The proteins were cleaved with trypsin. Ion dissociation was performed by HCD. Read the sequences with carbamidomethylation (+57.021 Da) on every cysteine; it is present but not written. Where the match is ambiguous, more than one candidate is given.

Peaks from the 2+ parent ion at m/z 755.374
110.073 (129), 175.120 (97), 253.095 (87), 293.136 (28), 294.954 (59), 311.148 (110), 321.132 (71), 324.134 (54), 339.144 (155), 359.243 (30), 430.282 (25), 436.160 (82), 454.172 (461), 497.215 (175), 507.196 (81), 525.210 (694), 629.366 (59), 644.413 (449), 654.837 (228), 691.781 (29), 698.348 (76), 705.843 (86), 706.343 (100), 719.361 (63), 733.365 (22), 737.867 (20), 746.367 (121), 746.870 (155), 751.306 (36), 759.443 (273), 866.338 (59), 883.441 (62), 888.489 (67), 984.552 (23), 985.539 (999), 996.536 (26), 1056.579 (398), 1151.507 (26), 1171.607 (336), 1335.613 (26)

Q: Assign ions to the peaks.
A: {"175.120": "y1", "359.243": "y3", "430.282": "y4", "644.413": "y6", "759.443": "y7", "888.489": "y8", "985.539": "y9", "1056.579": "y10", "1171.607": "y11", "654.837": "y12++", "698.348": "y13++", "339.144": "b4", "454.172": "b5", "525.210": "b6", "751.306": "b8", "866.338": "b9", "1151.507": "b12", "321.132": "b4-H2O", "436.160": "b5-H2O", "507.196": "b6-H2O", "311.148": "a4", "497.215": "a6", "746.367": "precursor-H2O++", "746.870": "precursor-NH3++", "253.095": "HD internal", "324.134": "HDA internal", "110.073": "imm(H)"}

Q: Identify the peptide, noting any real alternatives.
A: GGSHDAPEN(deam)TLAAIR [99%]

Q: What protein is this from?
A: Glycerophosphodiester phosphodiesterase 1 (GDE1, Q9NZC3), residues 72 to 86.